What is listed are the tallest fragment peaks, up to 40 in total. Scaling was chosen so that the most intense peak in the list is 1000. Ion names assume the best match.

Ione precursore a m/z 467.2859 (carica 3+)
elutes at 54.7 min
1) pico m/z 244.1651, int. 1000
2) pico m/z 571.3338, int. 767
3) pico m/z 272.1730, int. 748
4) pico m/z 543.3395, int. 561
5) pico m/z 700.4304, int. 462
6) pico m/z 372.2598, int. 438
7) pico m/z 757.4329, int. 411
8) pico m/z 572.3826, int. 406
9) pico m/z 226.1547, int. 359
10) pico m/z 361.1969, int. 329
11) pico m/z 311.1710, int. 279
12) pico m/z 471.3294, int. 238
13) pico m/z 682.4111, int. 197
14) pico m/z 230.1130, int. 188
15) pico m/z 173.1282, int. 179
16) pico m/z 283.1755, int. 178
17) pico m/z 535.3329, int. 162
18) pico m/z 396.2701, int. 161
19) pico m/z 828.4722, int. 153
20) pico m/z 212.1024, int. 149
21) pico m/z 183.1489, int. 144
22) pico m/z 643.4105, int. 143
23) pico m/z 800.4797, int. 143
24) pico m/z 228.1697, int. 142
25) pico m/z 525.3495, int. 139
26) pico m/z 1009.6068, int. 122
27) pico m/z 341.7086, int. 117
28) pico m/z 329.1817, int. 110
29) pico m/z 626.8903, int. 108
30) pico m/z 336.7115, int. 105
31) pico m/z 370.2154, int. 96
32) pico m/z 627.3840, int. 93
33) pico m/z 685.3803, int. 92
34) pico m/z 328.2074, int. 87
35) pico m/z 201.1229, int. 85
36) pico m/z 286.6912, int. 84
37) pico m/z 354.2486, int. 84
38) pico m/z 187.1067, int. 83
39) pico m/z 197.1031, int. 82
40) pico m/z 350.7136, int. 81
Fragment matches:
244.1651  y2 +PK
372.2598  y3 +K
471.3294  y4 +V
572.3826  y5 +T
286.6912  y5++
643.4105  y6 +A
700.4304  y7 +G
350.7136  b6++
757.4329  b7 +G
828.4722  b8 +A
226.1547  y2-H2O
354.2486  y3-H2O
682.4111  b6-H2O
341.7086  b6-H2O++
370.2154  b7-H2O++
800.4797  a8
173.1282  internal TV-CO
201.1229  internal TV
212.1024  internal GAT-H2O
228.1697  internal VK
230.1130  internal GAT
329.1817  internal GATV
Leading candidate: YGRPLLGATVKPK - confident, 99%
Explained intensity: 55%
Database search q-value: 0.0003
Observed mass: 1398.836 Da
Order taken from the database: Y1-L6, P12-K13

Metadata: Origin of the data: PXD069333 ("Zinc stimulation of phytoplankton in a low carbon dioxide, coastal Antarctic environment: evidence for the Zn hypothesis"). Enzyme used for proteolysis: trypsin. The peptides were measured on Orbitrap Fusion.